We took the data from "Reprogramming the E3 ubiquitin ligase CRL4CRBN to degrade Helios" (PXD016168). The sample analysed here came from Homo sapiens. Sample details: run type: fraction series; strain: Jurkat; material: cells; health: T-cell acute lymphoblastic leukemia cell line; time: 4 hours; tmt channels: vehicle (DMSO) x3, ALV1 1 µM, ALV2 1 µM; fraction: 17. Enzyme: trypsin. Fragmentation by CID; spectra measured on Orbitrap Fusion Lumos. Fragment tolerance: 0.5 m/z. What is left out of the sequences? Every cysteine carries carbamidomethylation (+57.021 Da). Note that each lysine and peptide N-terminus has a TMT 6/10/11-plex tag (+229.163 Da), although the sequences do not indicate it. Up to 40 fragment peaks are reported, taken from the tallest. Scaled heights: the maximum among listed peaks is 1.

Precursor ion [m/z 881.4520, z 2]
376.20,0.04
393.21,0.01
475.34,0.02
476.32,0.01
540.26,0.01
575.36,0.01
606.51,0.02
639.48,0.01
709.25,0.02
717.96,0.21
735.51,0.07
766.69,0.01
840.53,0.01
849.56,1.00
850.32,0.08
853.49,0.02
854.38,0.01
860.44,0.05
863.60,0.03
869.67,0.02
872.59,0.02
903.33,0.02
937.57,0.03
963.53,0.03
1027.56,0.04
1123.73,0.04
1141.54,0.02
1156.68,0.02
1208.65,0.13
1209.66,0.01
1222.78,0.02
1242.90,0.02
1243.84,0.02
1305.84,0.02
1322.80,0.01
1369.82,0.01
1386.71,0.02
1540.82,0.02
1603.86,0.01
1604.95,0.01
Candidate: YM[Oxidation]VWSDEMVK, firm, 99%
Mods: oxidation on M2
Formula: C74[13C]8H126N14[15N]2O22S2
Calculated monoisotopic mass: 1760.8883 Da
Precursor error: +0.6 ppm
Backbone bonds with an ion: 5 of 9
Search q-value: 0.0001
Ion assignments: y_1 = 376.20, y_3 = 606.51, y_4 = 735.51, y_6 = 937.57, b_6 = 1027.56, y_7 = 1123.73, b_7 = 1156.68, b_9 = 1386.71